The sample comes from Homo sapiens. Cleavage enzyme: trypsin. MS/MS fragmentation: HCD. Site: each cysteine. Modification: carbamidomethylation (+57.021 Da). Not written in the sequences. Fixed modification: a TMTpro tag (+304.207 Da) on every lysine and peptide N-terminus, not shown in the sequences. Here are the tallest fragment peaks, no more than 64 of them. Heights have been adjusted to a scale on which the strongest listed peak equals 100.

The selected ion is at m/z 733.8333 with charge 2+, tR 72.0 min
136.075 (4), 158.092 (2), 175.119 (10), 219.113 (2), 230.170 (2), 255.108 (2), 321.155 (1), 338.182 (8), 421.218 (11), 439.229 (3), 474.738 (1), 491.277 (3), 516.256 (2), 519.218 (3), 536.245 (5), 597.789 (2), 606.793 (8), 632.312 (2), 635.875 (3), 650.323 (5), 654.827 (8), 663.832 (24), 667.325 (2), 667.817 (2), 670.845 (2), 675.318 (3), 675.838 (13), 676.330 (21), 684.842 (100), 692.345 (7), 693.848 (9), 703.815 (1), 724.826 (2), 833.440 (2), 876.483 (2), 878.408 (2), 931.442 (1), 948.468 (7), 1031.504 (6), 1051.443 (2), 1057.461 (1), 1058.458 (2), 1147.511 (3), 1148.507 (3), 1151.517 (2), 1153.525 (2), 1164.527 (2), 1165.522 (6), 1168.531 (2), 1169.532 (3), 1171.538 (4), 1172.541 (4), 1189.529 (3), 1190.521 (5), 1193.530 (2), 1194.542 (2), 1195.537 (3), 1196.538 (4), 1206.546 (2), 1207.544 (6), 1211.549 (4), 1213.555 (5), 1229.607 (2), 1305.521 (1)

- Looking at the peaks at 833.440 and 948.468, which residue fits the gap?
  Delta = 115.028; match: aspartate (D) (residue mass 115.027).

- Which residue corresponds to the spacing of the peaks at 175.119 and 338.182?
  The gap amounts to 163.063; the matching residue is tyrosine (Y) at residue mass 163.063.

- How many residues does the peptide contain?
  9 residues.

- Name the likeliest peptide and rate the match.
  {"GEADRDT(ph)YR": "99%"}

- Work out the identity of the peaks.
  175.12  y1
338.18  y2
491.28  b2
833.44  b5
948.47  b6
474.74  b6(2+)
158.09  y1-NH3
321.16  y2-NH3
421.22  y3-H3PO4
536.25  y4-H3PO4
692.35  y5-H3PO4
878.41  y7-H3PO4
931.44  b6-NH3
1031.50  b7-H3PO4
516.26  b7-H3PO4(2+)
597.79  b8-H3PO4(2+)
684.84  precursor-H3PO4(2+)
724.83  precursor-H2O(2+)
136.08  immonium Y

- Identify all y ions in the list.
  y1 and y2.

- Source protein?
  Small ribosomal subunit protein eS10 (RPS10, P46783), residues 120 to 128.

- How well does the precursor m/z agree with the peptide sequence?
  The theoretical m/z is 733.8334, which gives an error of -0.2 ppm.

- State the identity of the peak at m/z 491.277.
  The ion at m/z 491.277 is b2, corresponding to the first 2 residues (GE), charge 1+.